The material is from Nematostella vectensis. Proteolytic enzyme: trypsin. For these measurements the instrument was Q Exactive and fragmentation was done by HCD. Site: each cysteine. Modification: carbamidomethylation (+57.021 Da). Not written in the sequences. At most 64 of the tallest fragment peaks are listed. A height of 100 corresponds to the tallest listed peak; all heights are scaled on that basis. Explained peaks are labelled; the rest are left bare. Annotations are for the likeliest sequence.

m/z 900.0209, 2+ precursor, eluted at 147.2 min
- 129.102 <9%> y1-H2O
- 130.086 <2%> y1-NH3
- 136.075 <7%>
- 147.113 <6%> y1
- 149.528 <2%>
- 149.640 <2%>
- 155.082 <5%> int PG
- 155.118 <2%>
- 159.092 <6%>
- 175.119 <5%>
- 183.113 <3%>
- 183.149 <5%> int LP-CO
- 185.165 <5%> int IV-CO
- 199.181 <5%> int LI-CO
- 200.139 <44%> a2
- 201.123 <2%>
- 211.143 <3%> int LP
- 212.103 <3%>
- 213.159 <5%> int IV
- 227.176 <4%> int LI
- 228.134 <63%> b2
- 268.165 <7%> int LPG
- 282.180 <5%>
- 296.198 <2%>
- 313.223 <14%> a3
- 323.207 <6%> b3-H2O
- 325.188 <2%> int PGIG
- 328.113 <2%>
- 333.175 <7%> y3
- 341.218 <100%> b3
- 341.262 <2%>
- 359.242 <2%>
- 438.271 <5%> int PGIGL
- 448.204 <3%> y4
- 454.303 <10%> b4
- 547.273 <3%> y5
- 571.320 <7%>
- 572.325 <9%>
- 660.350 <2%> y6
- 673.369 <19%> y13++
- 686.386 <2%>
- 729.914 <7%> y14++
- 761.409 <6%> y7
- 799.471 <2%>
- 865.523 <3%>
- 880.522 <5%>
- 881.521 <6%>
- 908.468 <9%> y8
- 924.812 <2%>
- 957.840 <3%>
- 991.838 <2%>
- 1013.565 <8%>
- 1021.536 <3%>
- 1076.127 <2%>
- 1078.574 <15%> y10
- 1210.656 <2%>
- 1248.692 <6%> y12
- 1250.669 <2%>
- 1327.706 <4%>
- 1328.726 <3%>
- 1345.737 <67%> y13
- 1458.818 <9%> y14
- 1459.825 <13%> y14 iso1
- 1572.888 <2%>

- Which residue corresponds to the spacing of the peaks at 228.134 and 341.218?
  Taking the difference yields 113.084, in agreement with leucine or isoleucine (L/I), residue mass 113.084.

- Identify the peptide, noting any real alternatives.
  NLILPGIGLFTIVDGEK
Assignment confidence: almost certain, 99%

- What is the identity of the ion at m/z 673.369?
  The ion y13++ gives the peak at m/z 673.369; it corresponds to the last 13 residues (PGIGLFTIVDGEK), charge 2+.

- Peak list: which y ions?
  y1, y3, y4, y5, y6, y7, y8, y10, y12, y13 and y14.